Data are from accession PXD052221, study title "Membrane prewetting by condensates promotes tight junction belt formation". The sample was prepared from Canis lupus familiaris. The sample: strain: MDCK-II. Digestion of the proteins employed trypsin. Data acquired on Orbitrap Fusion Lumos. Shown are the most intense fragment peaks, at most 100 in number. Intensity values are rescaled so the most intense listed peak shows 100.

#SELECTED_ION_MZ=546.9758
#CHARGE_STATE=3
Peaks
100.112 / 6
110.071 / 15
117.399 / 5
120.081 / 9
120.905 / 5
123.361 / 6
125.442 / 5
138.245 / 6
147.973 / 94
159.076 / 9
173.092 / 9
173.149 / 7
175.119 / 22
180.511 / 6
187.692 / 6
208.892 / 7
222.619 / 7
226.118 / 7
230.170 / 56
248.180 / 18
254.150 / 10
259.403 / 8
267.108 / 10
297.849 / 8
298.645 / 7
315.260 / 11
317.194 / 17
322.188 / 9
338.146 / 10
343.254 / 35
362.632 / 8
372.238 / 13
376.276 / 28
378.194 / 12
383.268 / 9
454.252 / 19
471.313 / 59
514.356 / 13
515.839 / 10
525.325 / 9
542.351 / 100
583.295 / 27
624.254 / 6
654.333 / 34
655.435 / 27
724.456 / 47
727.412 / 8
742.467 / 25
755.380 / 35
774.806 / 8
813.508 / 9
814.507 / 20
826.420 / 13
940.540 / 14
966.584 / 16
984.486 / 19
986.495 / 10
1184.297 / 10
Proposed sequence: [TMT6plex]-LQALSAATAEHAAR [almost certain, 99%]
Mods: a TMT 6/10/11-plex tag on the N-terminus
Calculated monoisotopic mass: 1637.9052 Da
Mass error: +0.2 ppm
Cleavages seen: 12 of 13
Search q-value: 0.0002
Measured neutral mass: 1637.906 Da
Residues the ladder does not order: none
Peak labels: imm H = 110.071, int. SA = 159.076, int. AT = 173.092, y1 = 175.119, intact tag = 230.170, int. EH = 267.108, a1 = 315.260, y3 = 317.194, int. AEH = 338.146, b1 = 343.254, y7^2 = 378.194, y4 = 454.252, b2 = 471.313, a3 = 514.356, b3-NH3 = 525.325, b3 = 542.351, y5 = 583.295, y6 = 654.333, b4 = 655.435, b5-H2O = 724.456, b5 = 742.467, y7 = 755.380, b6 = 813.508, y8 = 826.420, y10 = 984.486